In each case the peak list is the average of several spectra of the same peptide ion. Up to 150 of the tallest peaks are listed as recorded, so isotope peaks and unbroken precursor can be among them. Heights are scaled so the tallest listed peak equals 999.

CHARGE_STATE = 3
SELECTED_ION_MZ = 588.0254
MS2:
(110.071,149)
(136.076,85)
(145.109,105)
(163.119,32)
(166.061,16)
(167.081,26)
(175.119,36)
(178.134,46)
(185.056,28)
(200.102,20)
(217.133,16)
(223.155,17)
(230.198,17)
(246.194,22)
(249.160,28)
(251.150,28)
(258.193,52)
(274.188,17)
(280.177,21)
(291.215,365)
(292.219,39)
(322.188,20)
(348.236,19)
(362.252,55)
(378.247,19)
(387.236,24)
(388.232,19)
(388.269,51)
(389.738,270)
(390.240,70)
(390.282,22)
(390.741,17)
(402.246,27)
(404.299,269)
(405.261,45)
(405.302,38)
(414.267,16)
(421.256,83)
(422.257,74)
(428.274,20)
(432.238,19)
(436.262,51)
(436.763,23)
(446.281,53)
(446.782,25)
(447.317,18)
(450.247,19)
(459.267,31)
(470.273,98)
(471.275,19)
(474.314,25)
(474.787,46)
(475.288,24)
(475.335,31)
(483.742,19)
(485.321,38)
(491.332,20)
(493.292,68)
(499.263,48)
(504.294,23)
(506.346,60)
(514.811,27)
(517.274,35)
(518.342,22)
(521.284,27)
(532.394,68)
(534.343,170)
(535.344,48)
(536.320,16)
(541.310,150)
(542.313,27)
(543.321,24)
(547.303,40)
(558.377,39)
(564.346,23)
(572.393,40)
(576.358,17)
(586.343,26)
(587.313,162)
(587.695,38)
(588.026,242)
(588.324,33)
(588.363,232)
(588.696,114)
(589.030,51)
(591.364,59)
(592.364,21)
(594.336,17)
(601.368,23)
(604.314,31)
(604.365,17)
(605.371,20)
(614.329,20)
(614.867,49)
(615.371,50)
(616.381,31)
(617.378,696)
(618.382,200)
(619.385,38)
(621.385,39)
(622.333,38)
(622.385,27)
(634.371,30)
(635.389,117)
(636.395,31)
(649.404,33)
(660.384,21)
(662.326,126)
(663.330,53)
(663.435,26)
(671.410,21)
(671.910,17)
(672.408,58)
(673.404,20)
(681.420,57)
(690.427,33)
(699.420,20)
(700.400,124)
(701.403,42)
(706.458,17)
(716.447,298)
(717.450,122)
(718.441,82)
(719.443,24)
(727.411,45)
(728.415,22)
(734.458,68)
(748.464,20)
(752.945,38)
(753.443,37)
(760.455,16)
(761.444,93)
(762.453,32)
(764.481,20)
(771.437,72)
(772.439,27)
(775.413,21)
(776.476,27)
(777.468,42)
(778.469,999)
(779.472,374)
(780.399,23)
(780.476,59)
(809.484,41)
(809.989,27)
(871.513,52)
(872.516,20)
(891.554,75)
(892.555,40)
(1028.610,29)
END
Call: (itraq4)-IYITVHIPFSK(itraq4)R
Confidence: 99%
Could also be: none close
Mods: an iTRAQ 4-plex tag on the N-terminus and an iTRAQ 4-plex tag on K11; Matched intensity: 59%; Cleavages seen: 11 of 11
Assignments: 778.469 y5, 617.378 b4-H2O, 779.472 y5 iso1, 716.447 b5-H2O, 389.738 y5²⁺, 588.026 precursor³⁺, 588.363 precursor³⁺ iso1, 618.382 b4-H2O iso1, 534.343 b3, 110.071 immonium H, 717.450 b5-H2O iso1, 635.389 b4, 588.696 precursor³⁺ iso2, 145.109 whole tag, 761.444 y5-NH3, 136.076 immonium Y, 421.256 b2, 718.441 b5-H2O iso2, 891.554 y6, 390.240 y5²⁺ iso1, 734.458 b5, 506.346 a3, 780.476 y5 iso2, 681.420 y4, 446.281 y6²⁺, 871.513 b6, 258.193 b1, 436.262 b6²⁺, 589.030 precursor³⁺ iso3, 615.371 b9²⁺ iso1, 614.867 b9²⁺, 535.344 b3 iso1, 892.555 y6 iso1, 619.385 b4-H2O iso2, 752.945 y11²⁺, 753.443 y11²⁺ iso1, 175.119 y1, 762.453 y5-NH3 iso1, 636.395 b4 iso1, 1028.610 y7, 251.150 HI internal, 514.811 y7²⁺, 446.782 y6²⁺ iso1, 719.443 b5-H2O iso3, 436.763 b6²⁺ iso1, 564.346 y8²⁺, 671.410 y10²⁺, 872.516 b6 iso1, 447.317 y2, 230.198 a1, 223.155 HI-CO internal, 604.365 PFSK(itraq4) internal, 390.741 y5²⁺ iso2, 671.910 y10²⁺ iso1, 706.458 a5, 760.455 y5-H2O

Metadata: Material from Plasmodium falciparum was analysed. Tandem mass spectra were obtained by HCD.